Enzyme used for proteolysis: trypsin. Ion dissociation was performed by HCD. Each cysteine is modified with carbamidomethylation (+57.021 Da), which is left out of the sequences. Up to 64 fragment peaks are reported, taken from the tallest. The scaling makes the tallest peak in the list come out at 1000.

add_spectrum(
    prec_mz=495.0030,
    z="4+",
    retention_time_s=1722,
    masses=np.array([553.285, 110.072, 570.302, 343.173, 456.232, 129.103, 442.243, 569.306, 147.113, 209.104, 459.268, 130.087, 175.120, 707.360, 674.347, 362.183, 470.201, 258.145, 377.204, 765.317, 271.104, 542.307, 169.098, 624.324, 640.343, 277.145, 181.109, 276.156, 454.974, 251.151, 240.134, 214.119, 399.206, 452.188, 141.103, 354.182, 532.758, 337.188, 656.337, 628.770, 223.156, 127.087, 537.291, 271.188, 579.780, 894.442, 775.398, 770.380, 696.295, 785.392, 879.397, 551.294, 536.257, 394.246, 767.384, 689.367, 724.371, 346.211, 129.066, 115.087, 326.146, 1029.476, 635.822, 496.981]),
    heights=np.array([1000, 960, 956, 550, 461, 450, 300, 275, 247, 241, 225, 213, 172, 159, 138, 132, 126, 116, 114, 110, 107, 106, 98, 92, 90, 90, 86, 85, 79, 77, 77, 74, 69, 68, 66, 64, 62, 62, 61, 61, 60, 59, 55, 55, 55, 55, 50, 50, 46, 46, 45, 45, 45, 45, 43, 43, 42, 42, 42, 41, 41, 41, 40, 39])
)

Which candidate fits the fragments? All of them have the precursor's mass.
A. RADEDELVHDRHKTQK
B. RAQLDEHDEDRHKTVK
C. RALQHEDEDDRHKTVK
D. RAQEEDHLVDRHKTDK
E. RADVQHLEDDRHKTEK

Result: E, RADVQHLEDDRHKTEK. b and y ions that find a matching peak: 2 for A, 1 for B, 1 for C, 1 for D and 10 for E.

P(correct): 99%
Identified fragments: 147.113 y1 +K, 276.156 y2 +E, 377.204 y3 +T, 635.822 y10(2+), 343.173 b3 +RAD, 442.243 b4 +V, 570.302 b5 +Q, 707.360 b6 +H, 354.182 b6(2+), 532.758 b9(2+) +LED, 129.103 y1-H2O, 130.087 y1-NH3, 258.145 y2-H2O, 326.146 b3-NH3, 542.307 a5, 223.156 internal HL-CO, 251.151 internal HL, 537.291 internal DRHK, 110.072 immonium H